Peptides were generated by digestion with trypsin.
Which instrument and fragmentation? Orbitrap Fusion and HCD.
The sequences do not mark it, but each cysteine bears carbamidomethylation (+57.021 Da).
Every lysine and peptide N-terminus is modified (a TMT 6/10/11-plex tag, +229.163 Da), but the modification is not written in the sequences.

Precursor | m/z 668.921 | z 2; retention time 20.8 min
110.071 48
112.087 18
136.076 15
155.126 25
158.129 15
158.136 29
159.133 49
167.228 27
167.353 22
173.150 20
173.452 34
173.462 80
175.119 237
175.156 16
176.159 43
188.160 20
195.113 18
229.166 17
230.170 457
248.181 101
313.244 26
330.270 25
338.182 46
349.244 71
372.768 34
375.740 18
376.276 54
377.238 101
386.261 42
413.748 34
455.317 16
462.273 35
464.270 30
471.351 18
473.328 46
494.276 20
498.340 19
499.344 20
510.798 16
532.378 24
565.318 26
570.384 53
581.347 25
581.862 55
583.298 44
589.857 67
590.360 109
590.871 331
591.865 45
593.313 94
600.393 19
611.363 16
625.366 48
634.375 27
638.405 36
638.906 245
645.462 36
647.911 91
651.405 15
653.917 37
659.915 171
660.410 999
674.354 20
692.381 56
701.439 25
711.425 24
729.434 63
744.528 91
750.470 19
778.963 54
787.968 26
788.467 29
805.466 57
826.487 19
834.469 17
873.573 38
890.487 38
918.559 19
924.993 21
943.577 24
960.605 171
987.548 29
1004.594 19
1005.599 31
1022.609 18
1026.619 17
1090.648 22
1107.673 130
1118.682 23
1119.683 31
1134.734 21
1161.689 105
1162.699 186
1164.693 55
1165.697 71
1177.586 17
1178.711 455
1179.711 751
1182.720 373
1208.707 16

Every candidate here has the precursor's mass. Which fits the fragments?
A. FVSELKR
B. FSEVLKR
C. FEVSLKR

Pick B, FSEVLKR. The b and y ion matches total 8 for A, 13 for B and 8 for C.

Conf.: very high
Fragment ions: 175.119 = y1; 532.378 = y2; 645.462 = y3; 744.528 = y4; 372.768 = y4(2+); 873.573 = y5; 960.605 = y6; 377.238 = b1; 464.270 = b2; 593.313 = b3; 692.381 = b4; 805.466 = b5; 581.862 = b6(2+); 943.577 = y6-NH3; 349.244 = a1; 565.318 = a3; 659.915 = p-H2O(2+); 660.410 = p-NH3(2+); 112.087 = imm R-NH3; 230.170 = whole tag